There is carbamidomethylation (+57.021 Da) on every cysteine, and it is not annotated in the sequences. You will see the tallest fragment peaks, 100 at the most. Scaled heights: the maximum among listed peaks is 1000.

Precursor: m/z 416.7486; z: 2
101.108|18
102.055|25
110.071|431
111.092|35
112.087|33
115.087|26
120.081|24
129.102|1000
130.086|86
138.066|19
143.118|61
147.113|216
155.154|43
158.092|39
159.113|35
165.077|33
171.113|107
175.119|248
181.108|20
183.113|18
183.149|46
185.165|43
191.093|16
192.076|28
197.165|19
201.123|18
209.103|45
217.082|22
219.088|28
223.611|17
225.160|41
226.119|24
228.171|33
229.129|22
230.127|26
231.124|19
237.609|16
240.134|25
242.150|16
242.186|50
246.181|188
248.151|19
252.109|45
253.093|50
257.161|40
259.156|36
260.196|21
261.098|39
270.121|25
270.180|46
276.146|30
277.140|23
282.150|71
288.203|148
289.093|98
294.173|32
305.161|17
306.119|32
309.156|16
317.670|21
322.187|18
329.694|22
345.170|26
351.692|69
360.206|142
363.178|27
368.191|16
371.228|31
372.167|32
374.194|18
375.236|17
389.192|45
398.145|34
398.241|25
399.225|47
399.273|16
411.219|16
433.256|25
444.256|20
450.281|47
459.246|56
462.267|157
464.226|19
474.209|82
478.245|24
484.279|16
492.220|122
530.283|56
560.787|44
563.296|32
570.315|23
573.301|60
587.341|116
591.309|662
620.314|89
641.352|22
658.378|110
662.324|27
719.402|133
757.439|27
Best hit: LKESTVR
Assignment confidence: probable
Mods: none; Molecular formula: C35H65N11O12; Theoretical neutral mass: 831.4814 Da; Share of listed intensity explained: 29%; Cleavages seen: 5 of 6; Source protein: Sorting nexin-3 (SNX3, O60493); Organism: Homo sapiens; Order not fixed by the main ion series: T5-V6
Annotation:
Imm-K: 101.108
Imm-E: 102.055
Imm-R-17: 112.087
y1-17: 158.092
y1: 175.119
b2-17: 225.160
b2: 242.186
y2-17: 257.161
b6^2+: 329.694
y6-17^2+: 351.692
y6^2+: 360.206
b3: 371.228
y3: 375.236
y4-18: 444.256
y4: 462.267
y5-18: 573.301
y5: 591.309
b6-17: 641.352
b6: 658.378
y6: 719.402

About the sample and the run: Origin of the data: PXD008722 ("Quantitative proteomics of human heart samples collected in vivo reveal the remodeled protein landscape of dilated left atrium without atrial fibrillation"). Organism(s): Homo sapiens. Conditions of this sample: material: right atrium biopsy; clinical group: mitral valve regurgitation; fraction: 10. Peptides were generated by digestion with trypsin. Instrument = Q Exactive; fragmentation = HCD.